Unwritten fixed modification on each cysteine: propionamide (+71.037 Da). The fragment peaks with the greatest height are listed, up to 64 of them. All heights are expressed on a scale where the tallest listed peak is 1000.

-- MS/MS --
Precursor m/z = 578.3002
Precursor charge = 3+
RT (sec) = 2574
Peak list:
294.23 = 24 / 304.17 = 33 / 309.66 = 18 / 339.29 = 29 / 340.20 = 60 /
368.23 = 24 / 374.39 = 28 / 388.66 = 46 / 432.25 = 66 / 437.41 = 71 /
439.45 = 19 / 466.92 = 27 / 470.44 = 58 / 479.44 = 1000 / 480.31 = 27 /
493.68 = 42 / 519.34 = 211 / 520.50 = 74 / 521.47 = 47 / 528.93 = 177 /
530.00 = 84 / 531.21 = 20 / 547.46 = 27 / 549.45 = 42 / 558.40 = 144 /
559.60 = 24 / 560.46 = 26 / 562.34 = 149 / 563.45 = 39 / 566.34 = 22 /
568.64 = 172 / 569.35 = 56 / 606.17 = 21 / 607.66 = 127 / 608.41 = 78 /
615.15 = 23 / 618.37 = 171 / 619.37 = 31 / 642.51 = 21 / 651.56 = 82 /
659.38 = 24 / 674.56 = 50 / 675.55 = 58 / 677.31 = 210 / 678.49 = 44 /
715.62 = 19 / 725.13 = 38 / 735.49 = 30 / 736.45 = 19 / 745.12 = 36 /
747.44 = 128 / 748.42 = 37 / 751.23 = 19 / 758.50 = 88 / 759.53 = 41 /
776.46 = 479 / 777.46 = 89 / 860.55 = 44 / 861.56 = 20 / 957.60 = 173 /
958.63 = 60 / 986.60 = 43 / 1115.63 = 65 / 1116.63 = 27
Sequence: VGGATYQVPIEVSQER
Probability: 99%
Other possibilities: none
Modified residues: none; Calculated mass: 1731.8792 Da; Precursor error: -0.2 ppm; Intensity explained: 73%; Bond coverage: 10 of 15; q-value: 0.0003
Fragment ions: y8(2+) = 479.44; b8 = 776.46; y4 = 519.34; b7 = 677.31; y9(2+) = 528.93; y8 = 957.60; y5 = 618.37; b11(2+) = 558.40; y6 = 747.44; b12(2+) = 607.66; b8 isotope = 777.46; b8-H2O = 758.50; b13(2+) = 651.56; y4 isotope = 520.50; b9(2+) = 437.41; y3 = 432.25; b11 = 1115.63; y8 isotope = 958.63; y11(2+) = 674.56; y7 = 860.55; b7 isotope = 678.49; b10 = 986.60; b8-H2O isotope = 759.53; y12(2+) = 725.13; y6 isotope = 748.42; y2 = 304.17; y5 isotope = 619.37; b11 isotope = 1116.63; b5-H2O = 368.23; b7-H2O = 659.38; y7 isotope = 861.56

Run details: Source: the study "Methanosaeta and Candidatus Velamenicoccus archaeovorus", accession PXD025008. Sample conditions: run type: fraction series; organism: Methanosaeta and Candidatus Velamenicoccus archaeovorus (enrichment culture); material: cells; medium: methanogenic medium with limonene as carbon source; extract: 10 000 S pellet (10kS cells); fraction: gel slice 10. Proteolytic enzyme: trypsin. Fragmentation was carried out by CID, with LTQ Orbitrap Velos as the instrument. Fragments were measured at unit resolution, so match them within 0.5 m/z.